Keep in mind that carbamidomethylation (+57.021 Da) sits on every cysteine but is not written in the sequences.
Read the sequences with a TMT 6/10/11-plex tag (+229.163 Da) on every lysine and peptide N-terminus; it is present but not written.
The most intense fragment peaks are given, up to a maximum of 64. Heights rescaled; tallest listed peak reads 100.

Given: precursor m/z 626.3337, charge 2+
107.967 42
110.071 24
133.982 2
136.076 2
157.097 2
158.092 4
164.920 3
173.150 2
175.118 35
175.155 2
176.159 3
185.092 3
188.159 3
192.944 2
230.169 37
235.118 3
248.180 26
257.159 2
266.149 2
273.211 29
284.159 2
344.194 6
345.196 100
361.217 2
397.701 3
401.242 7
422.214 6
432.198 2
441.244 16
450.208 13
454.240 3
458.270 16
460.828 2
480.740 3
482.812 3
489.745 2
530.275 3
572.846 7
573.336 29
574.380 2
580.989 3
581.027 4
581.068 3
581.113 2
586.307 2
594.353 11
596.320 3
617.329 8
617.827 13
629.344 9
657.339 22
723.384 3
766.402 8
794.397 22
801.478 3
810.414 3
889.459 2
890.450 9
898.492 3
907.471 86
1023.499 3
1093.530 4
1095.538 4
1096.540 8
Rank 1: DPSGAHPSVR, probability 99%
Modifications: only the fixed ones | Formula: C50[13C]4H87N16[15N]O17 | Mass error: -3.3 ppm | Explained intensity: 66% | Bonds covered: 9 of 9 | Order not fixed by the main ion series: none
Matched peaks: 110.071 [immonium H], 157.097 [internal PS-CO], 158.092 [y1-NH3], 175.118 [y1], 185.092 [internal PS], 230.169 [cleaved tag], 235.118 [internal HP], 257.159 [y2-NH3], 266.149 [internal PSV-H2O], 284.159 [internal PSV], 344.194 [y3-NH3], 345.196 [b1], 361.217 [y3], 397.701 [b6 2+], 441.244 [y4-NH3], 450.208 [internal PSGAH], 454.240 [y9 2+], 458.270 [y4], 480.740 [b8-H2O 2+], 489.745 [b8 2+], 530.275 [b9-H2O 2+], 586.307 [b4], 617.329 [parent-H2O 2+], 629.344 [a5], 657.339 [b5], 723.384 [y7], 766.402 [a6], 794.397 [b6], 810.414 [y8], 889.459 [y9-H2O], 890.450 [y9-NH3], 907.471 [y9]

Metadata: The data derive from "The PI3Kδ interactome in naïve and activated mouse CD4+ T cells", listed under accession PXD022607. The sample material stems from Mus musculus. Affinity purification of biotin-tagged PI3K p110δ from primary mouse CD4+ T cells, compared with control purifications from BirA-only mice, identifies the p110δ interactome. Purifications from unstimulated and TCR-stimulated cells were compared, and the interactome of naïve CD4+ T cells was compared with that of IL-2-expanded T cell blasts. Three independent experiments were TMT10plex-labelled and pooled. Experimental condition: material: CD4+ T cell blasts; extract: streptavidin affinity purification; mixed: p110δ-AviTag vs control pull-down, unstimulated vs TCR-stimulated. Proteins were subjected to digestion with trypsin. The peptide ions were fragmented by HCD; the mass spectrometer was Q Exactive Plus.